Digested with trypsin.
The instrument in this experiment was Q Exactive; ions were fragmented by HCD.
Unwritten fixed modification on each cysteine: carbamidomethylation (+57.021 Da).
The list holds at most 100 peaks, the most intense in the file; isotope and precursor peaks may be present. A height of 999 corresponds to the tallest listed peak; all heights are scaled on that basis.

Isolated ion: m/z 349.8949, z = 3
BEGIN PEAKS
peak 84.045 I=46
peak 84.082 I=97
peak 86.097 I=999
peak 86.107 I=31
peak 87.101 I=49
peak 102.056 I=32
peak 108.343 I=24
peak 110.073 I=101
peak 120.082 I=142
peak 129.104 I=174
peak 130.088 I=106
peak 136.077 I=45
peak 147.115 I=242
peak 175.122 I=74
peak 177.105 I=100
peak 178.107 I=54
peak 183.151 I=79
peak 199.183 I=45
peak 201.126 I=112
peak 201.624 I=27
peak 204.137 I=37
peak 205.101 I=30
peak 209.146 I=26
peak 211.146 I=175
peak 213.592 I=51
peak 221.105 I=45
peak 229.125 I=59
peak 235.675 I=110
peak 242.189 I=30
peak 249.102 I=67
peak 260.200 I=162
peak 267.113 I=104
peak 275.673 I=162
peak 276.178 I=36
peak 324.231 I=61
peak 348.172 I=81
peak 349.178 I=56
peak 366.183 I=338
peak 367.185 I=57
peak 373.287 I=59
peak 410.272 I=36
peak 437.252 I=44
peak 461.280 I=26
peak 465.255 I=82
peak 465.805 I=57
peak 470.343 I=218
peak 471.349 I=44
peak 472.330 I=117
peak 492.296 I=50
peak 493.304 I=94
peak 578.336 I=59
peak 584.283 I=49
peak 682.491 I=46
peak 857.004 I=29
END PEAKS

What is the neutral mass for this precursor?
(m/z − 1.00728) × 3 = 1046.663 Da.

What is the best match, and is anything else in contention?
VEHVLPLLK
Confidence: 0.99

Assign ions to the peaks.
- Imm-E-H2O, 84.045
- Imm-K-NH3, 84.082
- Imm-L/I, 86.097
- Imm-L/I M+1, 87.101
- Imm-E, 102.056
- Imm-H, 110.073
- y1-H2O, 129.104
- y1-NH3, 130.088
- y1, 147.115
- LP-CO internal, 183.151
- a2, 201.126
- LP internal, 211.146
- b2, 229.125
- y4 2+, 235.675
- y2-H2O, 242.189
- EH-H2O internal, 249.102
- y2, 260.200
- EH internal, 267.113
- LPL internal, 324.231
- b3-H2O, 348.172
- b3, 366.183
- b3 M+1, 367.185
- y3, 373.287
- b4, 465.255
- y8-H2O 2+, 465.805
- y4, 470.343
- y4 M+1, 471.349
- b5, 578.336
- y6, 682.491